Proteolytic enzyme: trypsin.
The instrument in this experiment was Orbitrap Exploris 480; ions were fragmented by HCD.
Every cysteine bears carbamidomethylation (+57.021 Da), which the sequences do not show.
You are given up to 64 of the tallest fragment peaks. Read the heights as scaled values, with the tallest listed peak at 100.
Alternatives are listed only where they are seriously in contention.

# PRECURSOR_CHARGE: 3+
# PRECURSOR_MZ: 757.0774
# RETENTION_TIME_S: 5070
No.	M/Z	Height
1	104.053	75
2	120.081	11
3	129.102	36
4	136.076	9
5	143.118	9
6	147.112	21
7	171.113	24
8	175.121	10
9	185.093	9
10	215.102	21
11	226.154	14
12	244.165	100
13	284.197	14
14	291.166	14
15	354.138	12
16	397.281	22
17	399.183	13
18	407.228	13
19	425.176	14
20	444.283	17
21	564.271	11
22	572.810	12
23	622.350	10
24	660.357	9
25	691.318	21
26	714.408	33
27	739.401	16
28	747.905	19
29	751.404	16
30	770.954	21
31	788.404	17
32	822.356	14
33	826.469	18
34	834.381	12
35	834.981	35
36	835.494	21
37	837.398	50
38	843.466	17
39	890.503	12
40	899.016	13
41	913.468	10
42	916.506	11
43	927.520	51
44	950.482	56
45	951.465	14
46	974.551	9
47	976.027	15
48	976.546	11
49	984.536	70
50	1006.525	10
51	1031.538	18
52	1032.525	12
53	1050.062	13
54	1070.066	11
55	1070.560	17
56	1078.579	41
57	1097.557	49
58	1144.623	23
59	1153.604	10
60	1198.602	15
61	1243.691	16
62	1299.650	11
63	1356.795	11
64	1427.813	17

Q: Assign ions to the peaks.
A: 104.053: imm(M); 129.102: y1-H2O+; 143.118: a2+; 147.112: y1+; 171.113: b2+; 226.154: y2-H2O+; 244.165: y2+; 284.197: int ALV; 397.281: int IALV; 444.283: y4+; 572.810: y10++; 622.350: y11++; 660.357: y6+; 714.408: y13++; 751.404: parent-NH3+++; 770.954: y14++; 788.404: y7+; 826.469: y15-NH3++; 834.981: y15++; 890.503: y16-NH3++; 899.016: y16++; 913.468: b9+; 916.506: y8+; 927.520: y17++; 976.027: y18-NH3++; 984.536: y18++; 1031.538: y9+; 1050.062: y19++; 1070.066: y20-NH3++; 1070.560: y20-NH3++ isotope; 1078.579: y20++; 1144.623: y10+; 1243.691: y11+; 1427.813: y13+

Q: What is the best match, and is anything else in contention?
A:
1. LGMNGQQIALVLDKQTDSLPK (0.99)
Probable second peptide in the scan: VDTTFLSDDIYPK (2+), giving 215.102: b2+; 407.228: y3+; 837.398: y7+; 950.482: y8+; 1097.557: y9+; 1198.602: y10+; 1299.650: y11+